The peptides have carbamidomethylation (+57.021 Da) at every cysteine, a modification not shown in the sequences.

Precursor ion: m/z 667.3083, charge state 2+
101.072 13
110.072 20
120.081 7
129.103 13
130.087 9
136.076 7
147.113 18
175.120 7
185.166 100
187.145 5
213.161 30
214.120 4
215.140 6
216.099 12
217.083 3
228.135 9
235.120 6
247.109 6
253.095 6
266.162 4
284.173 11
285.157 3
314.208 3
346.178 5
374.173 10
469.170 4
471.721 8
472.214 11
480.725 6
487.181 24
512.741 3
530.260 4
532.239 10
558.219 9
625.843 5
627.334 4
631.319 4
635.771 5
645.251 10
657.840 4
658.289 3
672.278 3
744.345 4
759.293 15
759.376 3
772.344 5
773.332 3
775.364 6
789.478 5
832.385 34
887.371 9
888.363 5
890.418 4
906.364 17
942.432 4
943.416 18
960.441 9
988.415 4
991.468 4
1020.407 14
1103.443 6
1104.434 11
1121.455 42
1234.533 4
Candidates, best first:
#1 VITNFNSAHDTD	0.99
Formula: C56H84N16O22
Organism: Homo sapiens
Stretches of unproven order: H9-D12
Assigned peaks: 487.181 = y4 | 558.219 = y5 | 645.251 = y6 | 759.293 = y7 | 906.364 = y8 | 1020.407 = y9 | 1121.455 = y10 | 1234.533 = y11 | 213.161 = b2 | 314.208 = b3 | 217.083 = y2-H2O | 469.170 = y4-H2O | 1103.443 = y10-H2O | 1104.434 = y10-NH3 | 759.376 = b7-NH3 | 185.166 = a2 | 187.145 = internal IT-CO | 215.140 = internal IT | 216.099 = internal TN | 253.095 = internal HD | 110.072 = immonium H | 120.081 = immonium F

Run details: Sample from Homo sapiens. Experimental condition: material: saliva; clinical group: healthy; fraction: 2. These are HCD spectra.